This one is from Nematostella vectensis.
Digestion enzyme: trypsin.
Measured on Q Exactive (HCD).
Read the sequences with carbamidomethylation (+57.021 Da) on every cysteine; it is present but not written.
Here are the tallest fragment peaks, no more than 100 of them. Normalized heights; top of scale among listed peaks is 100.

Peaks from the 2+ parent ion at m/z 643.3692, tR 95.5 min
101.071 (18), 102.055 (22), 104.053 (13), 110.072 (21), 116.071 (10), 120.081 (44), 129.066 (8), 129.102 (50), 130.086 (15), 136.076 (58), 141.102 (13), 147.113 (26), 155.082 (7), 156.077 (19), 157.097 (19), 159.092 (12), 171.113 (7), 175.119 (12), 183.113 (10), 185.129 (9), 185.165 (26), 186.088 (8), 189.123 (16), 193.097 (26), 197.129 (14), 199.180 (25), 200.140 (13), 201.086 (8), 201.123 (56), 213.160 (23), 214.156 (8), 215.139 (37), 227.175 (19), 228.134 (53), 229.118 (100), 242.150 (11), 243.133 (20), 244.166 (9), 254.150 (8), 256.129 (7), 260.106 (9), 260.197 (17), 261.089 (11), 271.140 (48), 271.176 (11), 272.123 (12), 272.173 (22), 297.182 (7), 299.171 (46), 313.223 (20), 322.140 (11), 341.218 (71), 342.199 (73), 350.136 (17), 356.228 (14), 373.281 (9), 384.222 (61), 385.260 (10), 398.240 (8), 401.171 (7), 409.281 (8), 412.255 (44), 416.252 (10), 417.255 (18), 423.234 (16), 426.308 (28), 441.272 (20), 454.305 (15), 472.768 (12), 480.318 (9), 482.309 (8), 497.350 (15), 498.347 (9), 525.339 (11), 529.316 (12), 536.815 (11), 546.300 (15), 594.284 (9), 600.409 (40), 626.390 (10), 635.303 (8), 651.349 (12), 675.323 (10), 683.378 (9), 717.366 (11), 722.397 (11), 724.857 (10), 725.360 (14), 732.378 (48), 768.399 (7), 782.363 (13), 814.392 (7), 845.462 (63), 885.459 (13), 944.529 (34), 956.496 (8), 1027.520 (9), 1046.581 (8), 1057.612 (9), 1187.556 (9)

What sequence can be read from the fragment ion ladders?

Precursor record: m/z 643.3692 | charge 2+ | neutral mass 1284.724 Da.

Series: y; read from: C-terminus; start: water plus a proton (19.018):
y1 147.113: +128.095 = K
y3 417.255: +270.142 = tentatively N + R, order unknown
y4 546.300: +129.045 = E
y5 732.378: +186.078 = W
y6 845.462: +113.084 = L/I
y7 944.529: +99.067 = V
y8 1057.612: +113.083 = L/I
Last y ion to MH+: 228.12 = tentatively D + L/I, or E + V, order unknown

Reading the b ions from the N-terminus, with a proton (1.007) as the start:
b2 229.118: +228.111 = tentatively D + L/I, or E + V, or M + P, order unknown
b3 342.199: +113.081 = L/I
b4 441.272: +99.073 = V

Result: (228.111 Da)LVLWE(270.142 Da)K, incomplete where a mass is shown. Leu and Ile weigh the same, so both are written L.

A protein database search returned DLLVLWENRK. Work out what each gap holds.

DL accounts for the 228.111 gap (calc. 228.111).
NR accounts for the 270.142 gap (calc. 270.144).
Whole peptide: calculated 1284.719 Da, measured 1284.724.

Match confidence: 0.99
Annotation:
y1 +K: 147.113
y3 +NR: 417.255
y4 +E: 546.300
y5 +W: 732.378
y6 +L: 845.462
y6(2+): 423.234
y7 +V: 944.529
y7(2+): 472.768
y8 +L: 1057.612
y8(2+): 529.316
b2 +DL: 229.118
b3 +L: 342.199
b4 +V: 441.272
y1-H2O: 129.102
y1-NH3: 130.086
a2: 201.123
immonium E: 102.055
immonium W: 159.092